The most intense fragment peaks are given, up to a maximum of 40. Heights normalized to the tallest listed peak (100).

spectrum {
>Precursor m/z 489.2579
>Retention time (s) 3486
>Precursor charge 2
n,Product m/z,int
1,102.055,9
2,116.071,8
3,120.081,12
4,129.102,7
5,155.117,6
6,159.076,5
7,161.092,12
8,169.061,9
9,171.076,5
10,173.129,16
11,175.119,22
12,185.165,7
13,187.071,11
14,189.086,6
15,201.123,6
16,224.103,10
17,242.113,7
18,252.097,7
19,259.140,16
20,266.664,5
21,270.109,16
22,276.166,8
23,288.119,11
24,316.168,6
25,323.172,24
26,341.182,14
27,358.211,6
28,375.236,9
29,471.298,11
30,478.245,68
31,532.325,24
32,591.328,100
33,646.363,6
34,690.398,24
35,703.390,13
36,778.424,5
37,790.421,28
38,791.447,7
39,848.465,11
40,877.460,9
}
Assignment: EGTVICVTR, probability 99%
Mods: none
Calculated mass: 976.5012 Da
Share of listed intensity explained: 61%
Bond coverage: 8 of 8
Protein: ABI gene family member 3 (ABI3, Q9P2A4)
Order not fixed by the main ion series: none
Assignments: y1 = 175.12 | y2 = 276.17 | y3 = 375.24 | y4 = 478.25 | y5 = 591.33 | y6 = 690.40 | y7 = 791.45 | y8 = 848.47 | b2 = 187.07 | b3 = 288.12 | y2-NH3 = 259.14 | y3-NH3 = 358.21 | b2-H2O = 169.06 | b3-H2O = 270.11 | a1 = 102.06 | a2 = 159.08 | internal TV-CO = 173.13 | internal TV = 201.12 | internal VIC = 316.17

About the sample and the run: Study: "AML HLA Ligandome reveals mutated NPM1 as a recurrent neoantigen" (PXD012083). The sample under study is from Homo sapiens. Conditions of this sample: material: peripheral blood mononuclear cells; clinical group: acute myeloid leukemia; extract: HLA-bound peptides (immunoprecipitation). Digestion enzyme: none used. The method of fragmentation was HCD.